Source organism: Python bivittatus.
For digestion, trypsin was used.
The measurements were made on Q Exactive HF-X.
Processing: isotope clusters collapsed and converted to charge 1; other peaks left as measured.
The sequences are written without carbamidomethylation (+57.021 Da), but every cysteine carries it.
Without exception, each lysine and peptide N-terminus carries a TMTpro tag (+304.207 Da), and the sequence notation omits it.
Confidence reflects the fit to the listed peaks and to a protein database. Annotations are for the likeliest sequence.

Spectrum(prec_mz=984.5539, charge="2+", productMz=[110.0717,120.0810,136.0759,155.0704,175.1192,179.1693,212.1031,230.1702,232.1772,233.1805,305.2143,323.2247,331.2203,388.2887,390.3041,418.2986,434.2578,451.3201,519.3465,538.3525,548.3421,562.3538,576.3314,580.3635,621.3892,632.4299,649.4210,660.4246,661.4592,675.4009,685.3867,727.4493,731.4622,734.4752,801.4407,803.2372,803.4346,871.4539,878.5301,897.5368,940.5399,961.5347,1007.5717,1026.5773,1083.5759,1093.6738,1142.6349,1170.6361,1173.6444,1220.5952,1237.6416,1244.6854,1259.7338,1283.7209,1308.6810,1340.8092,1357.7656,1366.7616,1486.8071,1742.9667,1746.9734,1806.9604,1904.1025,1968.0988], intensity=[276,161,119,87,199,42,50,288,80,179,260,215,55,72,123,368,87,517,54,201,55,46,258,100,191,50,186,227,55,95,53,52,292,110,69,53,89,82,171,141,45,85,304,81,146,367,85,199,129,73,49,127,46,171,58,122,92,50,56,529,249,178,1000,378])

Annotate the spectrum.
451.3201 is y1, 538.3525 is y2, 685.3867 is y3, 961.5347 is y5, 1237.6416 is y7, 1308.6810 is y8, 418.2986 is b1, 660.4246 is b3, 731.4622 is b4, 878.5301 is b5, 1007.5717 is b6, 1170.6361 is b7, 1283.7209 is b8, 621.3892 is y3-CH4SO, 734.4752 is y4-CH4SO, 897.5368 is y5-CH4SO, 1026.5773 is y6-CH4SO, 1173.6444 is y7-CH4SO, 1244.6854 is y8-CH4SO, 1357.7656 is y9-CH4SO, 1486.8071 is y10-CH4SO, 1366.7616 is b9-CH4SO, 390.3041 is a1, 519.3465 is a2, 632.4299 is a3, 1142.6349 is a7, 1968.0988 is precursor, 120.0810 is imm F, 136.0759 is imm Y, 305.2143 is cleaved tag

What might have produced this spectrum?
LELAFEYLM[Oxidation]SK
Probability correct: 0.99